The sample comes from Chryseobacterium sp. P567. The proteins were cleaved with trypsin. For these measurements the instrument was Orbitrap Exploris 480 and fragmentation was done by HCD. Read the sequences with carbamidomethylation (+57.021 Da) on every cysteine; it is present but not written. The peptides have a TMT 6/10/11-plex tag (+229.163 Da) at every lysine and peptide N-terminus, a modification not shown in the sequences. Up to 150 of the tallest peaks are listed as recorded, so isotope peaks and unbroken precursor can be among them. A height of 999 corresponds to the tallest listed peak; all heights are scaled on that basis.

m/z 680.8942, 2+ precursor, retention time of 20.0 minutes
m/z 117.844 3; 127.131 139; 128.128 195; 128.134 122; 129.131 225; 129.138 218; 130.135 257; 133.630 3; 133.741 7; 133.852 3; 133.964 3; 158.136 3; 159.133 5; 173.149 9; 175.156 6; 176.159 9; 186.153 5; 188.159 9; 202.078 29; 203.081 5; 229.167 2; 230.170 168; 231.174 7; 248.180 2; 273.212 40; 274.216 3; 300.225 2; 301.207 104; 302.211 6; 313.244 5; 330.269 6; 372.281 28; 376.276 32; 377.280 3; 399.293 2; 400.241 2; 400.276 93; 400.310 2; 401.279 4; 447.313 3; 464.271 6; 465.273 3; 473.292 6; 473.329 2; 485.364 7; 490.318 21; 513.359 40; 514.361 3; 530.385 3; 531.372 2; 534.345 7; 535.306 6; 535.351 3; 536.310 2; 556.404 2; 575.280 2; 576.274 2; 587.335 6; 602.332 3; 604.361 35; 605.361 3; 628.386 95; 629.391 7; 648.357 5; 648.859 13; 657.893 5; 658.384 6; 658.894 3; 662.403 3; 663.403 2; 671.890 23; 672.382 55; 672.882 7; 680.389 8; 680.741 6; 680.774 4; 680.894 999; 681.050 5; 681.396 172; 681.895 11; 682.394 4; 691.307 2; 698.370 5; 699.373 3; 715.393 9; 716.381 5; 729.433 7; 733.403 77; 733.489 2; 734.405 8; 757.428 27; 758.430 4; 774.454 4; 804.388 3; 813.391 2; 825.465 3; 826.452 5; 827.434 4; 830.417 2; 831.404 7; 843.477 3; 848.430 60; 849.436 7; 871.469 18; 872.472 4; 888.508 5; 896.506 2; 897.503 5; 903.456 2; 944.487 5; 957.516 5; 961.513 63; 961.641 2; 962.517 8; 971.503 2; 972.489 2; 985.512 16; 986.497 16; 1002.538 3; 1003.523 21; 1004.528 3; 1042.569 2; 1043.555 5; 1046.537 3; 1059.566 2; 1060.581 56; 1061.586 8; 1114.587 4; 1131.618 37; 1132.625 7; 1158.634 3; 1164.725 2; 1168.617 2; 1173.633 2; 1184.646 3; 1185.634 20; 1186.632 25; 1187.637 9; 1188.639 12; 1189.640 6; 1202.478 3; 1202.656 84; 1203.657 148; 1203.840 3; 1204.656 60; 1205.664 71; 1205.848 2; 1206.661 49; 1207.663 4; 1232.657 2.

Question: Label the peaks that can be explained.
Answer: {"127.13": "reporter", "128.13": "reporter", "128.13": "reporter", "129.13": "reporter", "129.14": "reporter", "130.14": "reporter", "230.17": "tag ion", "231.17": "tag ion M+1", "273.21": "a1", "274.22": "a1 M+1", "301.21": "b1", "302.21": "b1 M+1", "372.28": "a2", "376.28": "y1", "377.28": "y1 M+1", "400.28": "b2", "401.28": "b2 M+1", "473.29": "y2-NH3", "485.36": "a3", "490.32": "y2", "513.36": "b3", "514.36": "b3 M+1", "587.34": "y3-NH3", "604.36": "y3", "605.36": "y3 M+1", "628.39": "b4", "629.39": "b4 M+1", "671.89": "precursor-H2O²⁺", "672.38": "precursor-NH3²⁺", "672.88": "precursor-NH3²⁺ M+1", "680.89": "precursor²⁺", "681.40": "precursor²⁺ M+1", "681.90": "precursor²⁺ M+2", "682.39": "precursor²⁺ M+3", "715.39": "y4-H2O", "716.38": "y4-NH3", "729.43": "a5", "733.40": "y4", "734.41": "y4 M+1", "757.43": "b5", "758.43": "b5 M+1", "830.42": "y5-H2O", "831.40": "y5-NH3", "843.48": "a6", "848.43": "y5", "849.44": "y5 M+1", "871.47": "b6", "872.47": "b6 M+1", "944.49": "y6-NH3", "957.52": "a7", "961.51": "y6", "962.52": "y6 M+1", "985.51": "b7", "1042.57": "y7-H2O", "1043.56": "y7-NH3", "1060.58": "y7", "1061.59": "y7 M+1"}

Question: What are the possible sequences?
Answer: AVIDENNK
Est. probability: 99%